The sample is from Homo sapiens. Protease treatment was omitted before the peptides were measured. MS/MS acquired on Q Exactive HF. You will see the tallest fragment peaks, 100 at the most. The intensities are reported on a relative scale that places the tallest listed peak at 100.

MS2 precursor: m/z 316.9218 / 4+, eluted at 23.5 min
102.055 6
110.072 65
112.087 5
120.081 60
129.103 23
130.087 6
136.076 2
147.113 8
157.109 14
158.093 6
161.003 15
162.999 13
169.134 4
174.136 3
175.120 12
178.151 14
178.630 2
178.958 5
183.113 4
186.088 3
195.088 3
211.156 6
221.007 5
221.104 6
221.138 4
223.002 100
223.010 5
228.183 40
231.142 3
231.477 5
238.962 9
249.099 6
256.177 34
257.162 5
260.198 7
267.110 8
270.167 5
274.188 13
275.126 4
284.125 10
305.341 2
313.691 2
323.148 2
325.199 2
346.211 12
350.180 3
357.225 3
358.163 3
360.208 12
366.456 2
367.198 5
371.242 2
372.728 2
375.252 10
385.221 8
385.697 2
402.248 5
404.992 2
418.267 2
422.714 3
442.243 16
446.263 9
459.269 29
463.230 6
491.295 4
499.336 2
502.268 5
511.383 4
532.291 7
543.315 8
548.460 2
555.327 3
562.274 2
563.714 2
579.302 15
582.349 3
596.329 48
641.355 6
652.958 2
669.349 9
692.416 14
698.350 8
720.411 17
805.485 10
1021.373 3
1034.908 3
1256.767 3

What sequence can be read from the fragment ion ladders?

With m/z 316.9218 and charge 4+, the precursor has a neutral mass of 1263.658 Da.

The y series is read from the C-terminus and starts from water plus a proton (19.018):
y1 175.120: +156.102 = R
y2 274.188: +99.068 = V
y3 402.248: +128.060 = Q
y4 459.269: +57.021 = G
y5 596.329: +137.060 = H
Last y -> MH+ (whole peptide): 668.34 = a stretch of undetermined residues

b ladder, read from the N-terminal end, beginning with a proton (1.007):
b2 256.177: +255.170 = perhaps R + V (order unknown)
b4 532.291: +276.114 = perhaps E + F (order unknown)
b5 669.349: +137.058 = H

From these steps alone: [255.170][276.114]HHGQVR.

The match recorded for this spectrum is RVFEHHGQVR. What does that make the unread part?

- RV: calculated 255.170, observed 255.170
- FE: calculated 276.111, observed 276.114
The whole peptide comes to 1263.658 Da, against 1263.658 measured.

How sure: 0.99
Ions assigned:
immonium H	110.07
b(2)-NH3²⁺	120.08
y(5)	596.33
a(2)	228.18
b(2)	256.18
y(4)	459.27
y(4)-NH3	442.24
y(5)-NH3	579.30
y(1)-H2O	157.11
y(2)	274.19
y(1)	175.12
a(3)	375.25
b(5)	669.35
y(3)-NH3	385.22
EH internal	267.11
b(4)	532.29
immonium E	102.06
a(5)	641.36
EH-H2O internal	249.10
y(1)-NH3	158.09
immonium R-NH3	112.09
y(3)	402.25
y(6)²⁺	367.20
y(2)-NH3	257.16
HH internal	275.13
GQ internal	186.09
HG internal	195.09
y(7)-H2O²⁺	422.71
HGQ internal	323.15